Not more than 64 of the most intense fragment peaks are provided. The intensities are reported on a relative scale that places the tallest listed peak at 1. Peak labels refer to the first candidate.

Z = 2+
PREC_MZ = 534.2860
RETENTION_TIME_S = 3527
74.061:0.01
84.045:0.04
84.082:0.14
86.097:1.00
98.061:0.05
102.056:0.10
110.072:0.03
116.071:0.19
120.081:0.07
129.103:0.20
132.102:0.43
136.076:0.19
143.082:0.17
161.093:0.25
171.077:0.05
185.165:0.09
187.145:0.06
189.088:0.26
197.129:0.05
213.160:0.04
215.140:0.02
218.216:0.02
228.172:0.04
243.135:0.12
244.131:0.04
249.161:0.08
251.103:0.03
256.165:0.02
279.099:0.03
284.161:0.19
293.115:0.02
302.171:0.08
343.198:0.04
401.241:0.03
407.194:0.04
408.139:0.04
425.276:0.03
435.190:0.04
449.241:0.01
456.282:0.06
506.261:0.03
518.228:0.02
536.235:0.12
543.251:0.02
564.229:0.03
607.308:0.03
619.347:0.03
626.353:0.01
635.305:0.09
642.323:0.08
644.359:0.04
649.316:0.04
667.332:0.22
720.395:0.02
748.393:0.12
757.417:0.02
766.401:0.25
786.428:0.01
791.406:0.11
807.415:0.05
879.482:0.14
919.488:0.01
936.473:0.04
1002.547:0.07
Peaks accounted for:
  86.097 immonium L/I
  132.102 y1
  189.088 b2
  766.401 y6
  161.093 a2
  667.332 y5
  136.076 immonium Y
  284.161 b3-H2O
  879.482 y7
  84.082 immonium K-NH3
  536.235 int. KDYE
  243.135 y2-H2O
  748.393 y6-H2O
  102.056 immonium E
  185.165 int. IV-CO
  302.171 b3
  456.282 int. IVKD
  187.145 int. TI-CO
  197.129 int. TI-H2O
  171.077 b2-H2O
  407.194 int. KDY
  644.359 b6
  343.198 int. VKD
  213.160 int. IV
  408.139 int. DYE
  228.172 int. VK
  84.045 immonium E-H2O
  936.473 b8
  649.316 y5-H2O
  244.131 int. KD
  279.099 int. DY
  401.241 b4
  506.261 int. VKDY
  251.103 int. DY-CO
  293.115 int. YE
  215.140 int. TI
  256.165 b5-H2O 2+
  626.353 b6-H2O
  74.061 immonium T
Possible sequences:
1. STIVKDYEL (confident, 99%)
Modified residues: none
Explained intensity: 75%
Bond coverage: 5 of 8
From protein: Microtubule-actin cross-linking factor 1, isoforms 1/2/3/4/5 (MACF1, Q9UPN3)
Position in protein: 1344-1352
Measured neutral mass: 1066.557 Da
Order taken from the database: S1-T2, K5-D6, Y7-E8

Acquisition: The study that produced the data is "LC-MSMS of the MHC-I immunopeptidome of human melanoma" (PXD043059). The biological material was derived from Homo sapiens. Recorded for this sample: extract: MHC class I immunoprecipitated peptides. Digestion protocol: none (no protease). Mass spectrometer used: orbitrap.